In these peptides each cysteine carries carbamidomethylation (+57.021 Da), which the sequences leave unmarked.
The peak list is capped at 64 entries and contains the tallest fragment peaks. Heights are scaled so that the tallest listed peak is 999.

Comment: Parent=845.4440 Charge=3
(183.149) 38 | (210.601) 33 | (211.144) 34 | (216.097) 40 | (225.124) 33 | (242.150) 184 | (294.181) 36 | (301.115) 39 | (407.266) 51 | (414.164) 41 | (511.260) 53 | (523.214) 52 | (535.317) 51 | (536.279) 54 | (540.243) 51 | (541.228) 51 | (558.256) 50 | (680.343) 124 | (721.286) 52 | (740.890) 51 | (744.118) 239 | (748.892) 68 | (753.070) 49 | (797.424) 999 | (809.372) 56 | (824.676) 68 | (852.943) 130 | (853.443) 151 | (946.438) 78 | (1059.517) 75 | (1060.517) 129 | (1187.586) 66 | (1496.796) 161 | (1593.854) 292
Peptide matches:
  GTGNEVAALQPPLVQLHEGSPYTR | 90%
Modifications: none
Formula: C111H176N32O36
Backbone bonds with an ion: 10 of 23
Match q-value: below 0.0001
Precursor neutral mass: 2533.310 Da
Order not shown by the fragments: G1-G3, N4-V6, A7-Q10, P12-V14, G19-S20, P21-R24
Matched peaks: 536.28: y4; 680.34: y6; 809.37: y7; 946.44: y8; 1059.52: y9; 1187.59: y10; 1496.80: y13; 748.89: y13^2; 1593.85: y14; 797.42: y14^2; 216.10: b3; 558.26: b6; 852.94: y15-NH3^2; 540.24: b6-H2O; 541.23: b6-NH3; 183.15: internal PL-CO; 211.14: internal PL; 242.15: internal LQ; 301.12: internal GNE; 407.27: internal PPLV; 853.44: y15-NH3^2+i

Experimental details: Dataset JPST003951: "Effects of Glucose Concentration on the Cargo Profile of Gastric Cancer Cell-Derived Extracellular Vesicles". Biological source: Mus musculus. Experimental condition: strain: GAN-KP gastric cancer cells; material: extracellular vesicles from conditioned medium. The peptides come from proteins digested with trypsin. Measurements were performed with Q Exactive as the instrument.